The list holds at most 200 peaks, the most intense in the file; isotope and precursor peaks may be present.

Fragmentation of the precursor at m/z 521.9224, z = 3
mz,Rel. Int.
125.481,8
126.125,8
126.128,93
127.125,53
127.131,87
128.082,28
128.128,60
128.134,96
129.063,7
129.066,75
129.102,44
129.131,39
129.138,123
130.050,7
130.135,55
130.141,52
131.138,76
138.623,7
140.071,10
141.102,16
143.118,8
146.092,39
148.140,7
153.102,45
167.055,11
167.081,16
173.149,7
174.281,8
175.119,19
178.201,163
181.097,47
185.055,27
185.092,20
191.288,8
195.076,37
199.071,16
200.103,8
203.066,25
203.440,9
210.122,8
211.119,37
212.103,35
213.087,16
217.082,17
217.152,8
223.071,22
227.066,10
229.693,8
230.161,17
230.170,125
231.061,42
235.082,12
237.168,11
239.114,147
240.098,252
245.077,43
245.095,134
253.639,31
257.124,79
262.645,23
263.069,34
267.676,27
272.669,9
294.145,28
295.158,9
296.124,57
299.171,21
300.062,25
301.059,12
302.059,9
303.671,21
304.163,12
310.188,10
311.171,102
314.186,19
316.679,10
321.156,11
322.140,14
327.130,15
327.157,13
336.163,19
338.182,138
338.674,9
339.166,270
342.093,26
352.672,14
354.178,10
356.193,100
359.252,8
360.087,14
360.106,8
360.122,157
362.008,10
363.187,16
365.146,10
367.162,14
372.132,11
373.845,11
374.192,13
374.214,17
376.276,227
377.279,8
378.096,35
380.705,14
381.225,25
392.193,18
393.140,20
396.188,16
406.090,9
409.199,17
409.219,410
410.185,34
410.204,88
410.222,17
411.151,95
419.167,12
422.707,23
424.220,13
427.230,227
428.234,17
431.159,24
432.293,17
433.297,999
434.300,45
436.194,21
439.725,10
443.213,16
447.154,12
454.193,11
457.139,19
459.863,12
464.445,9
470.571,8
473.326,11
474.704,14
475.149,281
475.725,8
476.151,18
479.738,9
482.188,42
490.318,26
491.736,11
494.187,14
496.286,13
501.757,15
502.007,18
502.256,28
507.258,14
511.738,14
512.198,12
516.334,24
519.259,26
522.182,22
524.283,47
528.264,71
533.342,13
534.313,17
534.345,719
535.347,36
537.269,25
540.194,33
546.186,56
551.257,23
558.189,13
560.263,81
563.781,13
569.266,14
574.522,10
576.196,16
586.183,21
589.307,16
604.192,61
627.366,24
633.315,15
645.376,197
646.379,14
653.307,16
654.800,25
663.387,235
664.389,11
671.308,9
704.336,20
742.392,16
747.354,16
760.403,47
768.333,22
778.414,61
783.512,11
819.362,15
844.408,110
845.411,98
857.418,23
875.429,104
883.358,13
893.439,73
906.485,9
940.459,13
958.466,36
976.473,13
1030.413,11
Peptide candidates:
- QQVAPM(ox)DDETGK(tmt) (firm)
Modified residues: oxidation on M6 and a TMT 6/10/11-plex tag on K12
Explained intensity: 70%
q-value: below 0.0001
Organism: Mus musculus
Measured neutral mass: 1562.745 Da
Stretches of unproven order: none
Fragment annotation:
- 433.297: y2
- 534.345: y3
- 409.219: b4-18
- 475.149: internal PM(ox)DD
- 339.166: b3-17
- 240.098: b2-17
- 663.387: y4
- 427.230: b4
- 376.276: y1
- 645.376: y4-18
- 360.122: internal PM(ox)D
- 239.114: b2-18
- 338.182: b3-18
- 245.095: internal PM(ox)
- 230.170: whole tag
- 129.138: reporter ion
- 875.429: y6-18
- 356.193: b3
- 128.134: reporter ion
- 126.128: reporter ion
- 410.204: b4-17
- 127.131: reporter ion
- 560.263: y8-18^2
- 257.124: b2
- 131.138: reporter ion
- 893.439: y6
- 778.414: y5
- 604.192: internal PM(ox)DDE
- 128.128: reporter ion
- 130.135: reporter ion
- 127.125: reporter ion
- 130.141: reporter ion
- 524.283: b5
- 760.403: y5-18
- 434.300: y2 M+1
- 245.077: internal DE
- 231.061: internal DD
- 129.131: reporter ion
- 535.347: y3 M+1
- 378.096: internal M(ox)DD
- 263.069: internal M(ox)D
- 267.676: y3^2
- 342.093: internal DDE-18
- 537.269: y8-64^2
- 203.066: internal DD-28
- 516.334: y3-18
- 431.159: internal APM(ox)D
- 768.333: b7-18
- 299.171: internal QVA
- 476.151: internal PM(ox)DD M+1
- 217.082: internal DE-28
- 410.222: b4-18 M+1
- 428.234: b4 M+1
- 653.307: b6-18
- 646.379: y4-18 M+1
- 511.738: y7-18^2
- 380.705: y5-18^2
- 507.258: b5-17
- 569.266: y8^2
- 496.286: a5
- 883.358: b8-18
- 976.473: y7-64
- 664.389: y4 M+1
- 1030.413: b9
- 227.066: internal DE-18
- 377.279: y1 M+1
- 217.152: y2^2
- 359.252: y1-17
- 360.106: internal DDE
- 126.125: reporter ion

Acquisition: The specimen is from Mus musculus. Experimental condition: run type: fraction series; material: liver; genotype: Hlcs floxed; time: 24 h fasted; tmt mix: eGFP-injected control and iCre-injected Hlcs liver knockout; fraction: 12. Proteolysis was carried out with trypsin. Instrument: Orbitrap Fusion Lumos, HCD.